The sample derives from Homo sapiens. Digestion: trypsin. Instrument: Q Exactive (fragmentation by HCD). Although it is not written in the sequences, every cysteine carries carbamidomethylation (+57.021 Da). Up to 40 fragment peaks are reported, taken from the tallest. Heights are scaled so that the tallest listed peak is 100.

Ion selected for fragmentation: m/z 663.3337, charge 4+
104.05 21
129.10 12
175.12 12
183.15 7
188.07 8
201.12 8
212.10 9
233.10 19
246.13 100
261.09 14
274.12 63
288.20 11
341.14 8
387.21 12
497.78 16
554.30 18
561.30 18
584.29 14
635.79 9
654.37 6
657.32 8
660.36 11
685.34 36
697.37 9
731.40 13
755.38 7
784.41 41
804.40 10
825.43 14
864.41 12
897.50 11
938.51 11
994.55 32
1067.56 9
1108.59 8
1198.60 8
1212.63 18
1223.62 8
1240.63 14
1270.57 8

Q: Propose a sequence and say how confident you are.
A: CIIPNETKSPGVMDNPLVMHQ(deam)LR (confident)

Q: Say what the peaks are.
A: {"175.12": "y1", "288.20": "y2", "554.30": "y4", "685.34": "y5", "784.41": "y6", "897.50": "y7", "994.55": "y8", "497.78": "y8^2+", "1108.59": "y9", "1223.62": "y10", "804.40": "y14^2+", "755.38": "y20^3+", "274.12": "b2", "387.21": "b3", "246.13": "a2", "212.10": "internal PN", "341.14": "internal PNE", "657.32": "internal PNETKS", "104.05": "Imm-M"}